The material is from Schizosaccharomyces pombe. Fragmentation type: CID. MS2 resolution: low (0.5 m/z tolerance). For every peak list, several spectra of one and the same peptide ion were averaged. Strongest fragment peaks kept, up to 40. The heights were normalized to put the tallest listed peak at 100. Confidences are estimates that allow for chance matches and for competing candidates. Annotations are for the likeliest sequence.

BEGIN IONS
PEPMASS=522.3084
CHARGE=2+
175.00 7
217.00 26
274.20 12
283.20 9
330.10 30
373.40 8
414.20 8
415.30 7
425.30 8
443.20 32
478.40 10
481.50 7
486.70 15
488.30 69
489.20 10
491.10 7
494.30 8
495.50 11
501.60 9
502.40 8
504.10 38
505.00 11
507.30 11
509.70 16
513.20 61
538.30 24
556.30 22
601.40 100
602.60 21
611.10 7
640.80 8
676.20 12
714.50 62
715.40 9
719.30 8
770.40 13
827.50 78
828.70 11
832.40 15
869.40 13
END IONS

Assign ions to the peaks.
m/z 175.00: y1
m/z 274.20: y2
m/z 373.40: y3
m/z 488.30: y4
m/z 601.40: y5
m/z 714.50: y6
m/z 827.50: y7
m/z 414.20: y7²⁺
m/z 217.00: b2
m/z 330.10: b3
m/z 443.20: b4
m/z 556.30: b5
m/z 770.40: b7
m/z 869.40: b8
m/z 425.30: b4-H2O
m/z 538.30: b5-H2O
m/z 513.20: precursor-H2O²⁺
m/z 489.20: y4 M+1
m/z 602.60: y5 M+1
m/z 715.40: y6 M+1

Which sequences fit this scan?
SELLLDVVR (very strong, 99%)

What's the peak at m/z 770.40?
The m/z 770.40 peak is b7, meaning the first 7 residues (SELLLDV), charge 1+.

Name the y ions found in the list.
y1, y2, y3, y4, y5, y6 and y7.